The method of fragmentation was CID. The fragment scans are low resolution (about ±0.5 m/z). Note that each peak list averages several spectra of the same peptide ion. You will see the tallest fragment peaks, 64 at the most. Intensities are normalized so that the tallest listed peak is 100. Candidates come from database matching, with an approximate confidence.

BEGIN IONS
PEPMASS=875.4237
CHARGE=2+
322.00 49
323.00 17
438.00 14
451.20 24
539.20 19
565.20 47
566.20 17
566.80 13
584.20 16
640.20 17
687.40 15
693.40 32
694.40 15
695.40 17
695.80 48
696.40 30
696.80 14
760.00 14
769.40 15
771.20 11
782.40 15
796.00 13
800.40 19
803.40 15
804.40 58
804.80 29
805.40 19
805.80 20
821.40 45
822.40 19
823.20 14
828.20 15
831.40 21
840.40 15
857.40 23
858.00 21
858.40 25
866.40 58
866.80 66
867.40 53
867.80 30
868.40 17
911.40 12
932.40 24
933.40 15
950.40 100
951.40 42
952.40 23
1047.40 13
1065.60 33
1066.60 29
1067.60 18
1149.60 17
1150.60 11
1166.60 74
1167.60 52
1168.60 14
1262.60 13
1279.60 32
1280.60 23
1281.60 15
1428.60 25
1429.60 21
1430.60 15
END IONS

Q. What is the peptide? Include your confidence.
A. AAAEQLTDEQKNEFR [99%]

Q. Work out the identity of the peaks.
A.
322.00	y2
451.20	y3
565.20	y4
584.20	b6
640.20	y10(2+)
693.40	y5
694.40	y5 M+1
782.40	b8-H2O
800.40	b8
803.40	y6-H2O
804.40	y13(2+) or y6-NH3
821.40	y6
822.40	y6 M+1
866.80	precursor-H2O(2+)
911.40	b9-H2O
932.40	y7-H2O
950.40	y7
951.40	y7 M+1
1065.60	y8
1166.60	y9
1167.60	y9 M+1
1262.60	y10-NH3
1279.60	y10
1280.60	y10 M+1
1428.60	b13
1429.60	b13 M+1

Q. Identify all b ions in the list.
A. b6, b8 and b13.

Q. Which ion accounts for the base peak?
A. The ion at m/z 950.40 is y7, corresponding to the last 7 residues (EQKNEFR), charge 1+.

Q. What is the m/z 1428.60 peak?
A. The ion b13 gives the peak at m/z 1428.60; it corresponds to the first 13 residues (AAAEQLTDEQKNE), charge 1+.

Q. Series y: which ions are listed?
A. y2, y3, y4, y5, y6, y7, y8, y9 and y10.